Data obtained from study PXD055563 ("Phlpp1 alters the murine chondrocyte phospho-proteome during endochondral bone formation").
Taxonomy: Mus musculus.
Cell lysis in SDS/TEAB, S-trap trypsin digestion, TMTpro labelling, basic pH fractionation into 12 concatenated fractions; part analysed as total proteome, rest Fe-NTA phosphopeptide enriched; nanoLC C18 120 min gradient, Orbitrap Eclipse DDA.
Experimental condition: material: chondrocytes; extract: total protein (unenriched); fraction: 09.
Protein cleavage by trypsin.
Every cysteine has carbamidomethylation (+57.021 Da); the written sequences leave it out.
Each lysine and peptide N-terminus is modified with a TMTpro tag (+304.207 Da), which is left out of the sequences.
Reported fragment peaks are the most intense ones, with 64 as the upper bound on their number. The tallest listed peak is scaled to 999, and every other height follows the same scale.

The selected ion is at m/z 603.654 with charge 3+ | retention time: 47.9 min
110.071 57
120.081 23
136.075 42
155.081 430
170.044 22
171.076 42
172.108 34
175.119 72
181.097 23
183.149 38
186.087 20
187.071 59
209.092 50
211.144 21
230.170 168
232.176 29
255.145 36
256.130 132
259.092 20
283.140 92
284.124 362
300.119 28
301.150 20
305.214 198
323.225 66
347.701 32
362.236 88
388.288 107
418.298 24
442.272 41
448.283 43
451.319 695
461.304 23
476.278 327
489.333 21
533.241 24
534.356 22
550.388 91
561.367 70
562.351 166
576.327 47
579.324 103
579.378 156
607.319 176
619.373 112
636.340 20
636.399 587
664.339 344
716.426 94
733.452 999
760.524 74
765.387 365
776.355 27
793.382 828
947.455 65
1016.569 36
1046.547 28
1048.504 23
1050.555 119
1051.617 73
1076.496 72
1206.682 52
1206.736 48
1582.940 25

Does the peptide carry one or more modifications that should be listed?
No, none.

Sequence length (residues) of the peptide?
12 amino acid residues.

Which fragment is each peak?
{"internal PG": 155.081, "internal GQ": 186.087, "internal GE": 187.071, "internal PGQ": 283.140, "internal GEP": 284.124, "tag ion": 305.214, "b1": 362.236, "a2": 448.283, "y1": 451.319, "b2": 476.278, "y2-H2O": 561.367, "y2-NH3": 562.351, "a3": 579.324, "y2": 579.378, "b3": 607.319, "y3-NH3": 619.373, "a4": 636.340, "y3": 636.399, "b4": 664.339, "y4-NH3": 716.426, "y4": 733.452, "a5": 765.387, "b5-NH3": 776.355, "b5": 793.382, "b7": 947.455, "y7": 1016.569, "a8": 1048.504, "b8": 1076.496}

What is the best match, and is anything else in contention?
GNMGEPGEPGQK (99%)